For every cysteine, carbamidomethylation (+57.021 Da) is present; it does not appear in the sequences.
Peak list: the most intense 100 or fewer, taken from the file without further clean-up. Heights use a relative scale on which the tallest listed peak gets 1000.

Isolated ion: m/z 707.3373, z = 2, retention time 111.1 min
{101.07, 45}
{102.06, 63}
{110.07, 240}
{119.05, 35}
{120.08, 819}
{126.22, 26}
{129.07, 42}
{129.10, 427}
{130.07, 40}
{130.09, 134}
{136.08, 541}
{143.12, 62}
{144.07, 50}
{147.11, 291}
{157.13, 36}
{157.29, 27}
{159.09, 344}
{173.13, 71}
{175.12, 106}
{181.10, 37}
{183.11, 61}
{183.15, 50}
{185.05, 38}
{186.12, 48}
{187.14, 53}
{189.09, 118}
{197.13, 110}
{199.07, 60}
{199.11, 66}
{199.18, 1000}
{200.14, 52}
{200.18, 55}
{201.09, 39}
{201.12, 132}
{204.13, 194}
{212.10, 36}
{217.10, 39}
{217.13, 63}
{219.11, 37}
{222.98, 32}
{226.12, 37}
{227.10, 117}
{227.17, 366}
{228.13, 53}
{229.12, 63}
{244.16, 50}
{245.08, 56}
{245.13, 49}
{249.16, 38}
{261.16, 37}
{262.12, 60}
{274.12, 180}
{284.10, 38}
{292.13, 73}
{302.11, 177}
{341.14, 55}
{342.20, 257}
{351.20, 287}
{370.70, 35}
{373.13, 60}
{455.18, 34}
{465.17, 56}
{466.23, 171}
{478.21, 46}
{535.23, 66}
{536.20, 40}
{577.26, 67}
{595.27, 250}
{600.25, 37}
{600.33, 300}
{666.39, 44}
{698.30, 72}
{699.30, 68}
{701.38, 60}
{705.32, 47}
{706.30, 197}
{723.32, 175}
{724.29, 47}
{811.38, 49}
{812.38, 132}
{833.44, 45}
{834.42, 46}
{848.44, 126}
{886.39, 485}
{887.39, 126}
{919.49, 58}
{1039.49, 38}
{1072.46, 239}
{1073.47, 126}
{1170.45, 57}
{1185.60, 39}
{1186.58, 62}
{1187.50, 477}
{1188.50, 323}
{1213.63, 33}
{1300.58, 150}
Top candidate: ILDWYQEDFGK
Estimated confidence: very strong, 99%
Monoisotopic mass: 1412.6612 Da
Explained intensity: 69%
Bonds covered: 10 of 10
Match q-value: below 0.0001
Protein: DEP domain-containing protein (MEDL_7662, A0A8S3Q908)
Residues: 1158-1168
Protein's organism: Mytilus edulis
Neutral mass: 1412.660 Da
Residues whose order the peaks leave open: none
Assigned peaks:
147.11  y1
204.13  y2
351.20  y3
466.23  y4
595.27  y5
723.32  y6
886.39  y7
1072.46  y8
1187.50  y9
1300.58  y10
227.17  b2
342.20  b3
129.10  y1-H2O
130.09  y1-NH3
186.12  y2-H2O
577.26  y5-H2O
705.32  y6-H2O
199.18  a2
201.12  internal LD-CO
229.12  internal LD
245.08  internal ED
274.12  internal DW-CO
292.13  internal YQ
302.11  internal DW
373.13  internal QED
465.17  internal DWY
478.21  internal WYQ
536.20  internal YQED
101.07  immonium Q
102.06  immonium E
120.08  immonium F
136.08  immonium Y
159.09  immonium W
200.18  a2+i
887.39  y7+i
1073.47  y8+i
1188.50  y9+i

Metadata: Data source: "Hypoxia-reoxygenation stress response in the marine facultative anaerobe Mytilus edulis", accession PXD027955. Taxon: Mytilus edulis. Sample details: material: digestive gland mitochondria; extract: phosphoprotein enrichment; treatment: normoxic control. The peptides result from digestion with trypsin. Data acquired on Q Exactive.